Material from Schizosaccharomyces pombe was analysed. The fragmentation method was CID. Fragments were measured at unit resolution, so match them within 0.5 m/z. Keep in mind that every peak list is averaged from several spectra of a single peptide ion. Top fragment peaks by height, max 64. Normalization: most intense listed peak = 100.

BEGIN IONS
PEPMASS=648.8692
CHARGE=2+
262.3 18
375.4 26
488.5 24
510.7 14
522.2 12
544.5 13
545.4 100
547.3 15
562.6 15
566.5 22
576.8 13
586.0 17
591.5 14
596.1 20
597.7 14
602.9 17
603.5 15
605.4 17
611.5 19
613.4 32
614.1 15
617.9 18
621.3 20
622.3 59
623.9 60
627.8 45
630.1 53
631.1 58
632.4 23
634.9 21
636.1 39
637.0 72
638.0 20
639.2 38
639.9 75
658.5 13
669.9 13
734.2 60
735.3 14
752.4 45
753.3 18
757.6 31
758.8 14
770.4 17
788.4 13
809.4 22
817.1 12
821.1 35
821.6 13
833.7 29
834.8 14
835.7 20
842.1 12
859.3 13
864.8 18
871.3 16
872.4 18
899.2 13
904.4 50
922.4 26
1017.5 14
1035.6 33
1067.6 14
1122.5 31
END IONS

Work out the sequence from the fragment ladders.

Precursor: m/z 648.8692; charge: 2+; neutral mass: 1295.724 Da.

y ions in order from the C-terminus, measured from water plus a proton (19.018):
y2 262.3: +243.3 = possibly D + K/Q, or E + N, or G + W, or R + S (order not shown)
y3 375.4: +113.1 = L/I
y4 488.5: +113.1 = L/I
y5 545.4: +56.9 = G
y6 658.5: +113.1 = L/I
y7 757.6: +99.1 = V
y8 904.4: +146.8 = F
y9 1067.6: +163.2 = Y
Last y -> MH+ (whole peptide): 229.1 = possibly D + N, or K/Q + T (order not shown)

b ladder from the N-terminus, baseline proton = 1.007:
b 639.2: +638.2 = an open gap
b 752.4: +113.2 = L/I
b 809.4: +57.0 = G
b 922.4: +113.0 = L/I
b 1035.6: +113.2 = L/I
b 1122.5: +86.9 = S
From the final b ion to the whole peptide (MH+ minus water): 156.2 = R

So far the sequence reads <229.1>YFVLGLLSR, with masses in place of the unread parts. L is written for L/I.

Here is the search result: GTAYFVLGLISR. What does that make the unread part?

229.1 = GTA (calculated 229.106)
Peptide mass: 1295.724 Da (calculated).

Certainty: very strong, 99%
Explained peaks: 262.3 (y2) | 375.4 (y3) | 488.5 (y4) | 522.2 (b5-H2O) | 545.4 (y5) | 621.3 (b6-H2O) | 639.2 (b6) | 639.9 (precursor-H2O++) | 658.5 (y6) | 752.4 (b7) | 753.3 (b7 isotope) | 757.6 (y7) | 809.4 (b8) | 904.4 (y8) | 922.4 (b9) | 1017.5 (b10-H2O) | 1035.6 (b10) | 1067.6 (y9) | 1122.5 (b11)